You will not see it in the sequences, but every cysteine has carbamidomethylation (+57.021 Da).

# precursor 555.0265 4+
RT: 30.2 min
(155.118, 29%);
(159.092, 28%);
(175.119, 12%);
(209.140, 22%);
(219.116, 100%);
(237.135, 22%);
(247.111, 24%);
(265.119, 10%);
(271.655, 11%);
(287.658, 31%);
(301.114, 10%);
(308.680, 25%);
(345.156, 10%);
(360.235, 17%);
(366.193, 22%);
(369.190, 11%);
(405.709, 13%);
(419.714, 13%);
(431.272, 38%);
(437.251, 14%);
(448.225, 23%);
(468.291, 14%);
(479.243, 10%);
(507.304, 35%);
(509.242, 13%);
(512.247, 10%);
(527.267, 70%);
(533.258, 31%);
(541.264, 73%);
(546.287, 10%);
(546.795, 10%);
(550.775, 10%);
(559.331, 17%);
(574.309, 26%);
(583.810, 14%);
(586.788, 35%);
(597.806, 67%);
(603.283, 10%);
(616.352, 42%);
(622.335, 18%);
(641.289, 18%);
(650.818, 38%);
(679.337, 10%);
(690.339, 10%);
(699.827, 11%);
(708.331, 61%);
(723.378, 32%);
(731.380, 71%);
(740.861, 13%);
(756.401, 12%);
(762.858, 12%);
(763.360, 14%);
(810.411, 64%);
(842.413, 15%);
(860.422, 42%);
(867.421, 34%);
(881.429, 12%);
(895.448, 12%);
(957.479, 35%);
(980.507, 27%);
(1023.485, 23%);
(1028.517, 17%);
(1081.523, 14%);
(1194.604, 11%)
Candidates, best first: {"HVTVHYTGWLYEN[+0.9840]GQAGRK": "99%"}
Modifications: deamidation on N13; Formula: C100H145N29O29; Calculated mass: 2216.0763 Da; Precursor error: +0.3 ppm; Share of listed intensity explained: 48%; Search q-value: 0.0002; Protein match: Peptidyl-prolyl cis-trans isomerase (H16_A2790, Q0K802); Organism: Cupriavidus necator; Observed mass: 2216.077 Da; Residues whose order the peaks leave open: H1-V2, T3-V4, G17-K19
Ions assigned: 360.235 y3 +GRK | 431.272 y4 +A | 559.331 y5 +Q | 616.352 y6 +G | 308.680 y6^2 | 731.380 y7 +N[+0.9840] | 366.193 y7^2 | 860.422 y8 +E | 1023.485 y9 +Y | 512.247 y9^2 | 690.339 y12^2 +GWL | 740.861 y13^2 +T | 237.135 b2 +HV | 437.251 b4 +TV | 574.309 b5 +H | 287.658 b5^2 | 369.190 b6^2 +Y | 419.714 b7^2 +T | 895.448 b8 +G | 448.225 b8^2 | 1081.523 b9 +W | 541.264 b9^2 | 1194.604 b10 +L | 597.806 b10^2 | 679.337 b11^2 +Y | 271.655 y5-NH3^2 | 842.413 y8-H2O | 209.140 a2 | 550.775 precursor-NH3^4 | 265.119 int YT | 301.114 int N[+0.9840]GQ | 345.156 int TGW | 159.092 imm(W)

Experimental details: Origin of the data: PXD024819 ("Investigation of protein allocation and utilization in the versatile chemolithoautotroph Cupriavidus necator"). Sample origin: Cupriavidus necator H16. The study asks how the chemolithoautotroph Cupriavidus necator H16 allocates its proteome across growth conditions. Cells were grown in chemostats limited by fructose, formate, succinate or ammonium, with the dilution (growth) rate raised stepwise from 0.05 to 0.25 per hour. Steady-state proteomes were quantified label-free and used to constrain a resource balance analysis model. The sample: strain: H16 (DSM 428); genome: GCA_000009285.2; material: whole cells; setting: chemostat steady state; medium: minimal medium, ammonium limitation (fructose carbon source); dilution rate: 0.20 per hour. Proteins were subjected to digestion with trypsin. MS instrument: Q Exactive HF | fragmentation: HCD.